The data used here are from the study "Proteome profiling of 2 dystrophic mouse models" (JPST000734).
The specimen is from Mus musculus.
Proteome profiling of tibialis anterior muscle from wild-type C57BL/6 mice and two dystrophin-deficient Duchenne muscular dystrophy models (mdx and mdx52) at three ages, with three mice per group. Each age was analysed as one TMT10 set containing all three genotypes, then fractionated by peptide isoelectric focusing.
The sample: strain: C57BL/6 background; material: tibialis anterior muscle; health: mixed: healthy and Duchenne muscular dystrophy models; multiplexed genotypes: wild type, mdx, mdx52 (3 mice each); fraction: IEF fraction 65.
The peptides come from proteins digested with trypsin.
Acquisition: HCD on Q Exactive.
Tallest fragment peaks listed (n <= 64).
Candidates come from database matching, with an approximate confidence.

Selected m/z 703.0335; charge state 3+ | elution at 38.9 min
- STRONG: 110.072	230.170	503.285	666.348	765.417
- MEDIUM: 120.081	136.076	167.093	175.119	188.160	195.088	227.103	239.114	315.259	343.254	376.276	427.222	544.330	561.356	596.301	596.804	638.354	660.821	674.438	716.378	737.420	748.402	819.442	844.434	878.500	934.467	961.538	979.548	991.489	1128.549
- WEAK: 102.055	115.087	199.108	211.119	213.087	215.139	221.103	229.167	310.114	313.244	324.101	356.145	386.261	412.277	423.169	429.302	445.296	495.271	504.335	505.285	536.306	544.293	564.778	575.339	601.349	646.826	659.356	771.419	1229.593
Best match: (+229.16)-IC(+57.02)YVITHGDAK(+229.16)DQE (confidence 99%)
Modified residues: a TMT 6/10/11-plex tag on the N-terminus, carbamidomethylation on C2 and a TMT 6/10/11-plex tag on K11
Molecular formula: C86[13C]8H149N21[15N]2O29S
Calculated mass: 2106.0821 Da
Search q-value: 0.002
Termini: one end was not made by the enzyme
Order not fixed by the main ion series: K11-E14
Annotation:
- 110.072: imm H
- 230.170: whole tag
- 765.417: b4
- 666.348: b3
- 503.285: b2
- 136.076: imm Y
- 991.489: y7
- 878.500: b5
- 343.254: b1
- 638.354: a3
- 819.442: y5
- 979.548: b6
- 544.330: DAK(+229.16) internal
- 195.088: HG internal
- 737.420: a4
- 239.114: TH internal
- 961.538: b6-H2O
- 167.093: HG-CO internal
- 934.467: y6
- 748.402: y4
- 315.259: a1
- 1128.549: y8
- 601.349: K(+229.16)DQ internal
- 324.101: C(+57.02)Y internal
- 102.055: imm E
- 423.169: C(+57.02)YV internal
- 564.778: y8++
- 215.139: IT internal
- 659.356: DAK(+229.16)D internal
- 429.302: AK(+229.16) internal
- 1229.593: y9
- 211.119: TH-CO internal
- 310.114: HGD internal
- 221.103: TH-H2O internal